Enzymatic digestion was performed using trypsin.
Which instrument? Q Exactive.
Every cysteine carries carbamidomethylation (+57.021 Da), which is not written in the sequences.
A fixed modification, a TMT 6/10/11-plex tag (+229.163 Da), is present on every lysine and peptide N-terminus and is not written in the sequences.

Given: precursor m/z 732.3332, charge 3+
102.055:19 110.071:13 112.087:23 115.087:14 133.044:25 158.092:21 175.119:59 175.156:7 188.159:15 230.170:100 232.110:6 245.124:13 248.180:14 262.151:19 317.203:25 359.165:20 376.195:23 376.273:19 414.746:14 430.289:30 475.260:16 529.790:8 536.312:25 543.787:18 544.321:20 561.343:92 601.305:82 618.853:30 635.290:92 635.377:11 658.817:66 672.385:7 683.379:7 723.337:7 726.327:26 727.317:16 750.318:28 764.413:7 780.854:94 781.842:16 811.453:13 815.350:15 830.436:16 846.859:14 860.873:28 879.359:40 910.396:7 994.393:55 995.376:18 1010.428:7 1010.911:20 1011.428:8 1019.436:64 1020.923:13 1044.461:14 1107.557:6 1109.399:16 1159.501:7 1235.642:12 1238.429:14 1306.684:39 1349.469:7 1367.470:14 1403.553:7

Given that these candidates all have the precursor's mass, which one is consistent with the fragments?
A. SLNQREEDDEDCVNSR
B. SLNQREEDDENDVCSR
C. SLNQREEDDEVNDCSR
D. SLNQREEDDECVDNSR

The answer is SLNQREEDDEDCVNSR, option A. The matched b and y ions number 21 for A, 15 for B, 15 for C and 17 for D.

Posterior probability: 99%
Labelled peaks:
intact tag	230.170
b_11^2	780.854
y_5	635.290
b_8^2	601.305
b_9^2	658.817
y_1	175.119
y_8	994.393
y_7	879.359
b_2	430.289
b_12^2	860.873
y_6	750.318
precursor-18^3	726.327
b_1	317.203
immonium C(cam)	133.044
immonium R-17	112.087
y_3	376.195
y_1-17	158.092
b_3	544.321
y_3-17	359.165
immonium E	102.055
y_2	262.151
b_7^2	543.787
y_4	475.260
y_9	1109.399
b_5^2	414.746
b_5-17	811.453
y_2-17	245.124
y_11-18	1349.469
b_10^2	723.337
b_13^2	910.396
b_4	672.385